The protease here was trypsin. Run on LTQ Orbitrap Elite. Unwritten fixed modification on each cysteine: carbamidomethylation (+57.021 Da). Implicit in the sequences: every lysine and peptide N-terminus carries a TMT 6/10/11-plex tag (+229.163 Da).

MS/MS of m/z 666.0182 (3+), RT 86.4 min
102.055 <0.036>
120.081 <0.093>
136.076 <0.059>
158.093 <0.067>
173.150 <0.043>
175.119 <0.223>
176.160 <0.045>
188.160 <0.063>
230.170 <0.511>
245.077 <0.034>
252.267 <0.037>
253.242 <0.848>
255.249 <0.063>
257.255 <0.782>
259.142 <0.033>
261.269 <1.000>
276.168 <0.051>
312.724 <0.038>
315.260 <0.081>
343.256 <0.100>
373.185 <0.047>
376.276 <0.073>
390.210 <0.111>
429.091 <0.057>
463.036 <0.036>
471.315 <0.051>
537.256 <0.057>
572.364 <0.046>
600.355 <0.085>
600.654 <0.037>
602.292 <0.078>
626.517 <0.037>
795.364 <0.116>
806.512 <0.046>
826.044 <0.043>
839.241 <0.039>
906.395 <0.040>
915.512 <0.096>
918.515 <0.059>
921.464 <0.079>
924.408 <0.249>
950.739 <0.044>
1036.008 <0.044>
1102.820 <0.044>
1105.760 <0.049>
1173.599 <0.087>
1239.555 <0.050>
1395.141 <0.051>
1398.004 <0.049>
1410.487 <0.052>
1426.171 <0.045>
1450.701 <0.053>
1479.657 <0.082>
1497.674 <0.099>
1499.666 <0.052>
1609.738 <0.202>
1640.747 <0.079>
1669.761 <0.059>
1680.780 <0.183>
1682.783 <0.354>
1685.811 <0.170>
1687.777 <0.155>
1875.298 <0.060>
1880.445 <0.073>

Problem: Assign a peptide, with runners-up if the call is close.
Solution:
- LQEKDEEFENTR (prob. 0.99)

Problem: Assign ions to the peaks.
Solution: 175.12 [y1] | 276.17 [y2] | 390.21 [y3] | 795.36 [y6] | 924.41 [y7] | 343.26 [b1] | 471.32 [b2] | 600.36 [b3] | 158.09 [y1-NH3] | 259.14 [y2-NH3] | 373.19 [y3-NH3] | 906.40 [y7-H2O] | 315.26 [a1] | 572.36 [a3] | 102.06 [Imm-E] | 120.08 [Imm-F] | 230.17 [whole tag]